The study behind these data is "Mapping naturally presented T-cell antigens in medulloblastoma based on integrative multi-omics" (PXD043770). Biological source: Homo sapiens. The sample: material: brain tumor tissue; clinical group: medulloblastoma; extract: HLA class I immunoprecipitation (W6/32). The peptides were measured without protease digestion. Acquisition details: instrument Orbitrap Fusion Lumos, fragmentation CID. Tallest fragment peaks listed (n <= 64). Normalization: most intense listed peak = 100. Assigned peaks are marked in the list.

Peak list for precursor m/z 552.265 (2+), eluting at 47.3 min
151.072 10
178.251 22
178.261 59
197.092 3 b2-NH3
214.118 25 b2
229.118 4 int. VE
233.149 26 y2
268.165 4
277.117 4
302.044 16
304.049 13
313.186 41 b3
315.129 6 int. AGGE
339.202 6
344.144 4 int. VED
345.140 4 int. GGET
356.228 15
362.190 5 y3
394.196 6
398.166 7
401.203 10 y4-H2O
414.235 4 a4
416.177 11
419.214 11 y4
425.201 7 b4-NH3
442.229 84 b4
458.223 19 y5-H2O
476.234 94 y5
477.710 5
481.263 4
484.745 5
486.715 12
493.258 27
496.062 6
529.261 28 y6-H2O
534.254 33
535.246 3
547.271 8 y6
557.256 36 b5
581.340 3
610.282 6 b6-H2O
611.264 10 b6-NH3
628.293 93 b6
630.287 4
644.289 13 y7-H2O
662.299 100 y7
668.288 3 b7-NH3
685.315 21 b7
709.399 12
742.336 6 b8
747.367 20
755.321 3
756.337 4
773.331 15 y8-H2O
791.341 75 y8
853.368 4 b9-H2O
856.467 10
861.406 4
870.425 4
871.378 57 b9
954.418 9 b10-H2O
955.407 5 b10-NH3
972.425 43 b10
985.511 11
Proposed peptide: VNVEDAGGETL
Assignment confidence: almost certain
Also possible: none found
Modified residues: none
Molecular formula: C45H74N12O20
Matched intensity: 72%
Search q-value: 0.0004
Observed mass: 1102.515 Da
Order not shown by the fragments: V1-N2